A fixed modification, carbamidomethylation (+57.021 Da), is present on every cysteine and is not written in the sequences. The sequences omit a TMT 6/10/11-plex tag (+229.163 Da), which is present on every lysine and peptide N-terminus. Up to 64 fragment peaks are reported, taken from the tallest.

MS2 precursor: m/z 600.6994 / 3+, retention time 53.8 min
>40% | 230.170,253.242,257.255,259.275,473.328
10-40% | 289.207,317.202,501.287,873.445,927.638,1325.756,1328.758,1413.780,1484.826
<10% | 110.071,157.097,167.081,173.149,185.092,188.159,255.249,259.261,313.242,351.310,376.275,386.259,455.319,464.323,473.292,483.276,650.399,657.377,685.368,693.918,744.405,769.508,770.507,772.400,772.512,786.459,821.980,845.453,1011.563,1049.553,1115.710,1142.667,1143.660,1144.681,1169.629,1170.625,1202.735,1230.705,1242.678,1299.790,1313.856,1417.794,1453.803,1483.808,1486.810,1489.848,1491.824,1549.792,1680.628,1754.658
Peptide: SPSPSSTPKPK (99%)
Modified residues: only the fixed ones; Elemental formula: C72[13C]12H141N16[15N]3O23; Backbone bonds with an ion: 9 of 10; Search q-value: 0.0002; Protein: LIM zinc-binding domain-containing protein (MGAL_10B005440, A0A8B6GV25); Organism: Mytilus galloprovincialis; Observed mass: 1799.076 Da
Ion assignments: 230.170 = cleaved tag, 473.328 = y2, 927.638 = y4, 317.202 = b1, 501.287 = b3, 289.207 = a1, 873.445 = b7, 386.259 = a2, 772.400 = b6, 473.292 = a3, 845.453 = a7, 376.275 = y1, 1299.790 = y8, 685.368 = b5, 650.399 = y8^2, 744.405 = a6, 1202.735 = y7, 1115.710 = y6, 464.323 = y4^2, 483.276 = b3-H2O, 657.377 = a5, 693.918 = y9^2

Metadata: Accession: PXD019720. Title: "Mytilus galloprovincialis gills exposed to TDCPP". Species of origin: Mytilus galloprovincialis. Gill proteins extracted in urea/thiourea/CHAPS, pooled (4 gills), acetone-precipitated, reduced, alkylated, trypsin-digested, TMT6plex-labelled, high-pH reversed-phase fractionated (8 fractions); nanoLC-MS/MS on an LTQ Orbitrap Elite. Sample details: run type: fraction series; material: gills; mixed conditions: control, solvent control (acetone) and TDCPP 10 µg/L at 7 and 28 days; extract: high pH reversed-phase peptide fraction; fraction: fraction 7. Digested with trypsin. Acquired on LTQ Orbitrap Elite.